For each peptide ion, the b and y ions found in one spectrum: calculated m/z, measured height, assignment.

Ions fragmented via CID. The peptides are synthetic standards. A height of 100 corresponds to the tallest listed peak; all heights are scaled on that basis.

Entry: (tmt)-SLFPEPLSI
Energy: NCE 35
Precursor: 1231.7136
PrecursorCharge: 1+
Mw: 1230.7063
masses: [429.271, 430.286, 577.355, 655.366, 674.407, 802.435, 803.450, 900.503, 915.519, 1013.587, 1100.619]
heights: [10, 22, 88, 16, 4, 15, 100, 5, 3, 50, 30]
assignment: ["y4+", "b2+", "b3+", "y6+", "b4+", "y7+", "b5+", "b6+", "y8+", "b7+", "b8+"]

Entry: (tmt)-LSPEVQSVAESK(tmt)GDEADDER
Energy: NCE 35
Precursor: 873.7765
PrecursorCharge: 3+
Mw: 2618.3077
masses: [304.162, 343.254, 419.188, 430.286, 605.253, 656.382, 675.820, 734.295, 740.342, 755.450, 775.860, 825.394, 849.322, 857.493, 883.509, 886.004, 906.344, 932.940, 943.517, 970.541, 982.474, 1008.039, 1043.557, 1046.995, 1069.609, 1095.522, 1101.071, 1139.038, 1140.646, 1158.584, 1223.105, 1269.689, 1350.633, 1550.713]
heights: [21, 4, 6, 7, 4, 10, 6, 15, 1, 6, 3, 1, 1, 4, 3, 2, 3, 2, 42, 2, 6, 11, 4, 4, 3, 15, 30, 15, 3, 100, 7, 5, 2, 1]
assignment: ["y2+", "b1+", "y3+", "b2+", "y5+", "b4+", "y10++", "y6+", "y11++", "b5+", "y12++", "y13++", "y7+", "b12++", "b6+", "b13++", "y8+", "y15++", "b14++", "b7+", "y16++", "b15++", "b16++", "y17++", "b8+", "y18++", "b17++", "y19++", "b9+", "b18++", "b19++", "b10+", "y10+", "y12+"]

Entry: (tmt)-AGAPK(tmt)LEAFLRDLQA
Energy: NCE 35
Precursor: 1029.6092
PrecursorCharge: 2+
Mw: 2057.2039
masses: [301.207, 358.229, 429.266, 526.319, 531.783, 563.355, 598.874, 602.326, 672.408, 715.410, 728.950, 766.954, 807.001, 815.480, 850.998, 862.478, 864.514, 879.509, 883.577, 921.056, 933.515, 985.085, 996.661, 1062.558, 1125.703, 1175.642, 1196.740, 1343.809, 1456.893, 1532.900, 1612.994, 1629.953, 1700.990, 1758.011, 1841.105]
heights: [3, 8, 17, 2, 2, 4, 6, 7, 8, 13, 10, 4, 21, 85, 7, 14, 100, 32, 22, 42, 52, 74, 29, 10, 33, 11, 8, 8, 8, 3, 2, 38, 2, 12, 1]
assignment: ["b1+", "b2+", "b3+", "b4+", "y9++", "b7++", "b8++", "y5+", "b9++", "y6+", "b10++", "y11++", "b11++", "y12++", "y13++", "y7+", "b12++", "y14++", "b5+", "b13++", "y8+", "b14++", "b6+", "y9+", "b7+", "y10+", "b8+", "b9+", "b10+", "y11+", "b11+", "y12+", "y13+", "y14+", "b13+"]

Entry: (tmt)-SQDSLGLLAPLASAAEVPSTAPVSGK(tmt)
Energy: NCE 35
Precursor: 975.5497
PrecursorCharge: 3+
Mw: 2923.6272
masses: [376.276, 433.297, 520.329, 536.814, 560.288, 586.348, 619.398, 647.320, 650.869, 686.388, 716.450, 721.906, 760.404, 765.422, 787.488, 800.941, 817.425, 857.483, 888.535, 906.009, 930.509, 941.528, 1043.593, 1054.612, 1072.620, 1083.123, 1114.631, 1139.665, 1171.688, 1183.181, 1211.683, 1240.694, 1300.731, 1324.767, 1371.768, 1395.804, 1482.837, 1553.874, 1753.953, 1853.022]
heights: [4, 1, 3, 6, 2, 4, 11, 2, 1, 3, 25, 2, 4, 1, 15, 2, 3, 2, 4, 8, 11, 3, 23, 3, 100, 3, 35, 2, 8, 1, 4, 5, 4, 3, 2, 3, 2, 1, 2, 4]
assignment: ["y1+", "y2+", "y3+", "y9++", "b3+", "y10++", "y4+", "b4+", "y11++", "y12++", "y5+", "y13++", "b5+", "y14++", "y6+", "y15++", "b6+", "y16++", "y7+", "y17++", "b7+", "y18++", "b8+", "y20++", "y9+", "y21++", "b9+", "y22++", "y10+", "y23++", "b10+", "y24++", "y11+", "b11+", "y12+", "b12+", "b13+", "b14+", "b16+", "b17+"]

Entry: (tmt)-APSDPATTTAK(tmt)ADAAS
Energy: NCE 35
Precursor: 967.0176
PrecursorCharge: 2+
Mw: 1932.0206
masses: [301.207, 398.260, 485.292, 583.317, 600.319, 667.362, 697.372, 724.875, 750.427, 768.409, 785.946, 791.446, 816.918, 843.459, 862.483, 869.457, 878.978, 914.496, 1064.578, 1071.552, 1142.589, 1165.626, 1236.663, 1333.716, 1448.743, 1632.828]
heights: [11, 2, 3, 1, 100, 2, 2, 2, 10, 3, 10, 6, 8, 95, 12, 5, 26, 35, 5, 2, 2, 5, 1, 93, 2, 13]
assignment: ["b1+", "b2+", "b3+", "y10++", "b4+", "y12++", "b5+", "y13++", "b11++", "b6+", "b12++", "y6+", "y15++", "b13++", "y7+", "b7+", "b14++", "b15++", "y9+", "b9+", "b10+", "y10+", "y11+", "y12+", "y13+", "y15+"]

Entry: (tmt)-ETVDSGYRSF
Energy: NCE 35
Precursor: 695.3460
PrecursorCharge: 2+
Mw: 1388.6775
masses: [253.118, 359.213, 416.185, 460.260, 559.329, 569.291, 612.807, 629.304, 674.356, 716.336, 761.388, 818.409, 831.363, 930.432, 981.473, 1031.479]
heights: [1, 7, 1, 6, 6, 28, 9, 2, 95, 100, 4, 9, 5, 3, 7, 10]
assignment: ["y2+", "b1+", "y7++", "b2+", "b3+", "b8++", "b9++", "y5+", "b4+", "y6+", "b5+", "b6+", "y7+", "y8+", "b7+", "y9+"]

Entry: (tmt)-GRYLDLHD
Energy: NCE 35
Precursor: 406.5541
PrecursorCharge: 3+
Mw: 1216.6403
masses: [134.045, 222.150, 271.104, 303.682, 360.224, 384.188, 388.185, 417.737, 474.279, 499.215, 542.809]
heights: [1, 2, 10, 1, 2, 21, 2, 100, 83, 2, 11]
assignment: ["y1+", "b2++", "y2+", "b3++", "b4++", "y3+", "y6++", "b5++", "b6++", "y4+", "b7++"]

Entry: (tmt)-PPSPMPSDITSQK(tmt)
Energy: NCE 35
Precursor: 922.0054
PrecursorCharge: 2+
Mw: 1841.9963
masses: [327.223, 376.276, 504.334, 511.308, 552.809, 591.366, 608.361, 666.855, 692.414, 710.371, 739.401, 758.898, 805.498, 836.454, 1007.557, 1038.513, 1104.610, 1151.597, 1235.650, 1252.645, 1332.703, 1339.677, 1419.735, 1467.735, 1516.788]
heights: [1, 20, 10, 28, 3, 24, 1, 1, 21, 3, 48, 2, 96, 3, 4, 100, 73, 14, 4, 12, 47, 7, 11, 12, 42]
assignment: ["b1+", "y1+", "y2+", "b3+", "y8++", "y3+", "b4+", "y10++", "y4+", "y11++", "b5+", "y12++", "y5+", "b6+", "y7+", "b8+", "y8+", "b9+", "y9+", "b10+", "y10+", "b11+", "y11+", "b12+", "y12+"]

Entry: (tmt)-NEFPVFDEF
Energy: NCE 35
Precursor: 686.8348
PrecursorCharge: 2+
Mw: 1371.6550
masses: [295.129, 344.213, 410.156, 473.256, 557.224, 620.324, 656.293, 717.377, 753.345, 816.445, 900.414, 963.514, 1029.456, 1078.541, 1207.583]
heights: [3, 3, 8, 9, 26, 100, 20, 2, 47, 54, 4, 35, 1, 9, 5]
assignment: ["y2+", "b1+", "y3+", "b2+", "y4+", "b3+", "y5+", "b4+", "y6+", "b5+", "y7+", "b6+", "y8+", "b7+", "b8+"]

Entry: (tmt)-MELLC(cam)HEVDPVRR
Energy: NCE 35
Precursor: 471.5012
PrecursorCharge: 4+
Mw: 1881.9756
masses: [175.119, 247.817, 264.174, 321.688, 331.220, 336.518, 371.222, 389.861, 427.556, 430.288, 435.743, 465.250, 490.253, 504.273, 507.259, 527.341, 570.295, 571.780, 584.288, 603.337, 621.315, 640.830, 642.368, 678.828, 716.421, 876.452]
heights: [5, 1, 100, 2, 2, 2, 5, 3, 1, 1, 7, 4, 4, 13, 3, 3, 2, 6, 6, 7, 3, 4, 1, 73, 5, 3]
assignment: ["y1+", "y6+++", "y4++", "y5++", "y2+", "y8+++", "y6++", "y9+++", "y10+++", "y3+", "y7++", "y11+++", "b2+", "y8++", "b6++", "y4+", "b12+++", "b7++", "y9++", "b3+", "b8++", "y10++", "y5+", "b9++", "b4+", "b5+"]

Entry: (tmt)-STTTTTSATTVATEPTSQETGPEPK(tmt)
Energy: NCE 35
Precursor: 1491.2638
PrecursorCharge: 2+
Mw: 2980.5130
masses: [473.328, 519.298, 602.371, 620.345, 699.424, 721.393, 756.445, 822.441, 857.493, 909.473, 980.510, 986.536, 1037.031, 1080.547, 1081.557, 1182.605, 1201.626, 1281.674, 1282.642, 1352.711, 1399.727, 1453.758, 1528.769, 1582.801, 1629.817, 1679.854, 1700.854, 1780.901, 1799.922, 1900.970, 1995.992]
heights: [43, 3, 3, 5, 17, 11, 18, 21, 24, 15, 18, 11, 12, 2, 16, 18, 16, 27, 11, 45, 100, 19, 15, 48, 24, 1, 52, 4, 9, 10, 3]
assignment: ["y2+", "b3+", "y3+", "b4+", "y4+", "b5+", "y5+", "b6+", "y6+", "b7+", "b8+", "y7+", "y18++", "y19++", "b9+", "b10+", "y9+", "b11+", "y23++", "b12+", "y11+", "b13+", "y12+", "b14+", "y13+", "b15+", "y14+", "b16+", "y15+", "y16+", "b18+"]

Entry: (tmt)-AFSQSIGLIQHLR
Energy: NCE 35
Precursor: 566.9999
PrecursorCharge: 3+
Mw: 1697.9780
masses: [175.119, 213.135, 288.203, 301.207, 333.706, 390.248, 418.759, 425.262, 448.276, 475.301, 518.817, 535.308, 553.320, 663.366, 666.405, 706.398, 750.398, 762.940, 779.489, 836.510, 863.482, 920.504, 949.594, 1033.588, 1036.626, 1146.672, 1274.731]
heights: [4, 2, 11, 6, 11, 11, 41, 33, 13, 19, 11, 26, 67, 24, 57, 28, 50, 15, 19, 100, 15, 37, 7, 17, 6, 4, 4]
assignment: ["y1+", "y3++", "y2+", "b1+", "y5++", "y6++", "y7++", "y3+", "b2+", "y8++", "y9++", "b3+", "y4+", "b4+", "y5+", "b11++", "b5+", "b12++", "y6+", "y7+", "b6+", "b7+", "y8+", "b8+", "y9+", "b9+", "b10+"]